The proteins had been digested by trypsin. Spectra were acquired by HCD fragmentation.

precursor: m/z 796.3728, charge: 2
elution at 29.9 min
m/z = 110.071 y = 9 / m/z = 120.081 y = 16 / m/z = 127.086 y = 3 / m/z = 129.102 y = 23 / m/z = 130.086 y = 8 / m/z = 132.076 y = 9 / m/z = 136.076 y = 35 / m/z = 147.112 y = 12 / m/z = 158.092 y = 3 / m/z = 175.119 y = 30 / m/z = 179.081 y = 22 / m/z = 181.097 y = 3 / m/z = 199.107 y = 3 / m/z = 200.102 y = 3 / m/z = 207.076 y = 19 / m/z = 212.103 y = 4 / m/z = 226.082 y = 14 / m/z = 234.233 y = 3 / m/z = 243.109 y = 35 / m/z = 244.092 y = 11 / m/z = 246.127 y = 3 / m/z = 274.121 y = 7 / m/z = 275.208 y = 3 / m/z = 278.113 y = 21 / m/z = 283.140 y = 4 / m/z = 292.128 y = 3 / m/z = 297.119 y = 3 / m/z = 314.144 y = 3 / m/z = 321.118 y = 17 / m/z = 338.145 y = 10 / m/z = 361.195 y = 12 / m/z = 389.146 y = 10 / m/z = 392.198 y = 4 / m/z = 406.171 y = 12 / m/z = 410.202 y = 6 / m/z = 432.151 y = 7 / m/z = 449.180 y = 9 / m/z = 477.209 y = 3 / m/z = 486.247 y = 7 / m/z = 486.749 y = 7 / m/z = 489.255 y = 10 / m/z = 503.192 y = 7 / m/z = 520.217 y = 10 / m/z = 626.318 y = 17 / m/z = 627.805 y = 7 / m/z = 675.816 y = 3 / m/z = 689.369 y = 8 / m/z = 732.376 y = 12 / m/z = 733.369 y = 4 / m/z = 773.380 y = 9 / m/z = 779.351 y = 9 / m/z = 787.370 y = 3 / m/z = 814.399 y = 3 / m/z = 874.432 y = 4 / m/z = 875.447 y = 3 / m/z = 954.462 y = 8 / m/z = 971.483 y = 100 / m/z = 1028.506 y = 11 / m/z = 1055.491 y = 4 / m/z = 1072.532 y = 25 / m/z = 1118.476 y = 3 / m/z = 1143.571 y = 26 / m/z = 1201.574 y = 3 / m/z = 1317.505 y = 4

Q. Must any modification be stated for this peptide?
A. Yes. Modification list: carbamylation on the N-terminus.

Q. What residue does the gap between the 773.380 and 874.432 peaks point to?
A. The spacing comes out at 101.052. That corresponds to threonine (T), residue mass 101.048.

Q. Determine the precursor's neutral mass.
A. Taking the proton mass 1.00728 off the m/z and then multiplying by 2 gives 1590.731 Da.

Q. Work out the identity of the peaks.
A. 110.071: Imm-H; 120.081: Imm-F; 136.076: Imm-Y; 158.092: y1-NH3; 175.119: y1; 179.081: a1; 181.097: int. TP-H2O; 199.107: int. TP; 200.102: int. QA; 207.076: b1; 243.109: int. NQ; 314.144: int. NQA; 321.118: b2; 361.195: y2; 432.151: b3-NH3; 449.180: b3; 486.247: y7^2+; 486.749: y7^2+ isotope; 489.255: y3; 503.192: b4-NH3; 520.217: b4; 626.318: y4; 627.805: y10-NH3^2+; 773.380: y5; 787.370: p-H2O^2+; 874.432: y6; 954.462: y7-NH3; 971.483: y7; 1055.491: y8-NH3; 1072.532: y8; 1143.571: y9

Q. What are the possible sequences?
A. [+43.0058]-YNQATPTFHQWR (0.99)

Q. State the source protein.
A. Ena/VASP-like protein (EVL, Q9UI08), residues 71 to 82.

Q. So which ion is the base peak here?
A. The ion at m/z 971.483 is y7, corresponding to the last 7 residues (PTFHQWR), charge 1+.

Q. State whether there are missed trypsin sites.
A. It has none.

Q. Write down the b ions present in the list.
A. b1, b2, b3 and b4.